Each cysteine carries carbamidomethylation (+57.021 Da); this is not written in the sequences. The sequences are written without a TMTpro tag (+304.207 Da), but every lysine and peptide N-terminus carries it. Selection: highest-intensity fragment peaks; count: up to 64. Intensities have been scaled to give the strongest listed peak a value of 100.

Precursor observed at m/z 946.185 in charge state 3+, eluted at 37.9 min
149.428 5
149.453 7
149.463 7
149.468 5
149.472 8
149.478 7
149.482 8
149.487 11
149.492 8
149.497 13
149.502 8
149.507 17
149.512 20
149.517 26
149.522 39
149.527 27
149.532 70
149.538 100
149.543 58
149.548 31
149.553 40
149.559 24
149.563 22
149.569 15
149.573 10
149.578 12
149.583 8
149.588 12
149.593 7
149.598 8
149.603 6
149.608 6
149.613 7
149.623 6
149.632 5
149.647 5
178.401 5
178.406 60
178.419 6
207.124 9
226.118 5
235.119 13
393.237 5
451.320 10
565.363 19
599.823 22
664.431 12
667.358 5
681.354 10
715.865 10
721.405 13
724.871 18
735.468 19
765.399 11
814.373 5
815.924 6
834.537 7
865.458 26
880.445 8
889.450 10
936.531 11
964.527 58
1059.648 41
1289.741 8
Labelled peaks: 451.320 (y1 +K); 565.363 (y2 +N); 664.431 (y3 +V); 735.468 (y4 +A); 834.537 (y5 +V); 1059.648 (y7 +PQ); 1289.741 (y9 +TE); 721.405 (b4); 865.458 (b6 +SG); 964.527 (b7 +V); 599.823 (b9++ +PH); 681.354 (b10++ +Y); 724.871 (b11++ +S); 889.450 (b14++ +VTE); 715.865 (b11-H2O++); 765.399 (b12-H2O++); 815.924 (b13-H2O++); 880.445 (b14-H2O++); 936.531 (a7)
Proposed peptide: TSLDSGVPHYSVTEPQVAVNK [firm, 99%]
Modifications: only the fixed ones
Elemental formula: C113[13C]14H204N28[15N]4O40
Bonds covered: 13 of 20
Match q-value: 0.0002
Precursor neutral mass: 2835.533 Da

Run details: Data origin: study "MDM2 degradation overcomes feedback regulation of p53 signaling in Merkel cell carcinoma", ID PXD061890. In terms of species, the sample is from Homo sapiens. The proteins had been digested by trypsin. For these measurements the instrument was Orbitrap Fusion Lumos and fragmentation was done by HCD.